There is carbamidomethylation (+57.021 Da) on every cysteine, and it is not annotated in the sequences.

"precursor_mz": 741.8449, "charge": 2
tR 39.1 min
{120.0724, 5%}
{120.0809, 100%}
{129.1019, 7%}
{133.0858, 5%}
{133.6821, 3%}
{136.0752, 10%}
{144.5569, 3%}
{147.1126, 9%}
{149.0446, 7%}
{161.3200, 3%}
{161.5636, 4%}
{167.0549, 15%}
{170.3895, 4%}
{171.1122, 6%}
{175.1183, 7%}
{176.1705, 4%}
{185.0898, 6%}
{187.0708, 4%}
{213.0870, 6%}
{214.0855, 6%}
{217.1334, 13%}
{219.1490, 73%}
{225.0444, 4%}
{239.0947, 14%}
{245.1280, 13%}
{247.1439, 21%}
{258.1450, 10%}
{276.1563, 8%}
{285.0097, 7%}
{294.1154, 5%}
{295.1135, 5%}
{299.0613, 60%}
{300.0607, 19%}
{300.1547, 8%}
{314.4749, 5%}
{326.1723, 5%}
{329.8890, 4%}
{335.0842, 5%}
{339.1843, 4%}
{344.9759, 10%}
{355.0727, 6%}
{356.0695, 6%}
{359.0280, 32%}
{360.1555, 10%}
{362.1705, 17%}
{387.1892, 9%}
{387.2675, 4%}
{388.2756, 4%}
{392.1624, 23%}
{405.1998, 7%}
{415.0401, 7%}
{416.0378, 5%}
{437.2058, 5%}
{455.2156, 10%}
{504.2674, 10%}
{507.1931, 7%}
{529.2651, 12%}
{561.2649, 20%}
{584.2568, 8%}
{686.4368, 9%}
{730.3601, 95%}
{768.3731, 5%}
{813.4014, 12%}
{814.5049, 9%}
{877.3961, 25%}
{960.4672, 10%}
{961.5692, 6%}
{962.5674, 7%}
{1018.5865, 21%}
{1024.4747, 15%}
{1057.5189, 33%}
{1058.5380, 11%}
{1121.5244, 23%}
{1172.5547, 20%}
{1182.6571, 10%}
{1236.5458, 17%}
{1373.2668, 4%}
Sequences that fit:
1) FVDPFM[Oxidation]PEVEEK (99%)
PTMs: oxidation on M6; Elemental formula: C68H99N13O22S; Explained intensity: 63%; Precursor neutral mass: 1481.675 Da; Residues whose order the peaks leave open: F1-V2, P7-E8
Assigned peaks: 120.0809 [Imm-F], 129.1019 [y1-H2O], 147.1126 [y1], 213.0870 [int DP], 217.1334 [int PF-CO], 219.1490 [a2], 245.1280 [int PF], 247.1439 [b2], 258.1450 [y2-H2O], 276.1563 [y2], 295.1135 [int FM[Oxidation]], 326.1723 [int PEV], 360.1555 [int DPF], 362.1705 [b3], 387.1892 [y3-H2O], 392.1624 [int PFM[Oxidation]], 405.1998 [y3], 455.2156 [int PEVE], 504.2674 [y4], 507.1931 [int DPFM[Oxidation]], 529.2651 [y9-CH4SO++], 561.2649 [y9++], 584.2568 [int PEVEE], 730.3601 [y6], 813.4014 [y7-CH4SO], 877.3961 [y7], 960.4672 [y8-CH4SO], 1024.4747 [y8], 1057.5189 [y9-CH4SO], 1121.5244 [y9], 1172.5547 [y10-CH4SO], 1236.5458 [y10]

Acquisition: Digested with trypsin. Instrument = Q Exactive HF; fragmentation = HCD.